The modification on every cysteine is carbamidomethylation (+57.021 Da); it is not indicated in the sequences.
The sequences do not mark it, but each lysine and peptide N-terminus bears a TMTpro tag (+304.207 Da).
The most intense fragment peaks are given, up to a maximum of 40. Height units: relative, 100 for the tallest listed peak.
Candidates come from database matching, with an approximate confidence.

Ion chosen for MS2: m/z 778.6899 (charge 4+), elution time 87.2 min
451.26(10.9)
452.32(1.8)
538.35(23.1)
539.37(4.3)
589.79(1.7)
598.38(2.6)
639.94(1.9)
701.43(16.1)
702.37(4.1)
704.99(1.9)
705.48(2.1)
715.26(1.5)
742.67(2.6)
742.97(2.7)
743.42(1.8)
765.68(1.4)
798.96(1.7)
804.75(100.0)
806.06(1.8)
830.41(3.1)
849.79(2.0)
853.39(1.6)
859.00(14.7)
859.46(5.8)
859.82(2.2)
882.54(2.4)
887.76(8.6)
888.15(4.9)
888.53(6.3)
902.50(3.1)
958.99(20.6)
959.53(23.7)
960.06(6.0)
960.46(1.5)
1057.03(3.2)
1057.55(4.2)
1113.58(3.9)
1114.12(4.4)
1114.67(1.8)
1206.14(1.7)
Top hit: FDITTDKTESGLPVLNAYSK, 99%
Modifications: only the fixed ones | Theoretical neutral mass: 3110.7321 Da | Mass error: -0.5 ppm | Matched intensity: 65% | Bonds covered: 10 of 19 | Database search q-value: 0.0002 | Residues the ladder does not order: D2-T5, D6-E9, S10-G11, P13-V14, N16-A17
Fragment annotation:
451.26 → y1
538.35 → y2
598.38 → y8(2+)
701.43 → y3
702.37 → y3 13C
804.75 → b17(3+)
830.41 → b9(2+)
882.54 → b5
887.76 → y19(3+)
902.50 → b11(2+)
958.99 → b12(2+)
1057.03 → b14(2+)
1113.58 → b15(2+)

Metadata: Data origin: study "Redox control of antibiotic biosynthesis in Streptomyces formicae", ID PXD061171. The sample was sourced from Streptomyces formicae. For digestion, trypsin was used. Fragmentation was carried out by CID, with Orbitrap Eclipse as the instrument. Low-resolution MS/MS; allow 0.5 m/z on fragment masses.